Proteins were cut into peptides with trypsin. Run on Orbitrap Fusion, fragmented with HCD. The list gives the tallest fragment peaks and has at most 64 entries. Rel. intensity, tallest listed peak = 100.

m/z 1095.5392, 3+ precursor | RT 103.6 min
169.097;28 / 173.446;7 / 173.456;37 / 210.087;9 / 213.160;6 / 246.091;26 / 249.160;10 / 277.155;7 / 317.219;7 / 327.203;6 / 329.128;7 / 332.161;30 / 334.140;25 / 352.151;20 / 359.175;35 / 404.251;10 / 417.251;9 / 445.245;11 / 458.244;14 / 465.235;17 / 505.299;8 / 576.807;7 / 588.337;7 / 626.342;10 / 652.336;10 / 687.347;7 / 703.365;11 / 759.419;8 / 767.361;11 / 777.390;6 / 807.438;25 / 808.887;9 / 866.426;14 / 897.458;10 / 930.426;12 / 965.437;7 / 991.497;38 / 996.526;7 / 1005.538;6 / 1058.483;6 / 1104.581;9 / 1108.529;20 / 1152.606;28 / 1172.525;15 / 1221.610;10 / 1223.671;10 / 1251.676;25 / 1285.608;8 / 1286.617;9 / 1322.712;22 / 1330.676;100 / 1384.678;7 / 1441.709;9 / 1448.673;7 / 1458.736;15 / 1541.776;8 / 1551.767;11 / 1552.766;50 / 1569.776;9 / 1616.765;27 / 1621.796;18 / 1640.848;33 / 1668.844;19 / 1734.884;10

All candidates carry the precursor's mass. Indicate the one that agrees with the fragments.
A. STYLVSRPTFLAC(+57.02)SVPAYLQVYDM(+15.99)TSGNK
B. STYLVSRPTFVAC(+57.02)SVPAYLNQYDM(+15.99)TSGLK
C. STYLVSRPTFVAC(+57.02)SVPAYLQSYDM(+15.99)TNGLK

The answer is B. b and y ion matches: 7 for A, 23 for B and 17 for C.

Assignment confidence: 0.99
Peak annotations:
1552.766  y14-64
991.497  b18-18^2
1640.848  a15
332.161  int. PAY
169.097  int. PA
1152.606  b10
1616.765  y14
807.438  b7
1251.676  b11
334.140  b3-18
1322.712  b12
1108.529  y10-64
352.151  b3
1668.844  b15
465.235  b4
1172.525  y10
866.426  y8-64
930.426  y8
703.365  y7-64
1551.767  b14-18
767.361  y7
445.245  int. PTFV
1221.610  y11-64
404.251  y4
249.160  int. YL-28
626.342  b11^2
652.336  y6
1286.617  y11 13C
1569.776  b14
808.887  y14^2
1285.608  y11
505.299  y5
1541.776  a14
1448.673  y12
687.347  int. PAYLNQ
576.807  b10^2
1384.678  y12-64
588.337  y6-64
277.155  int. YL
317.219  y3
1058.483  y9
1005.538  b9
213.160  int. LV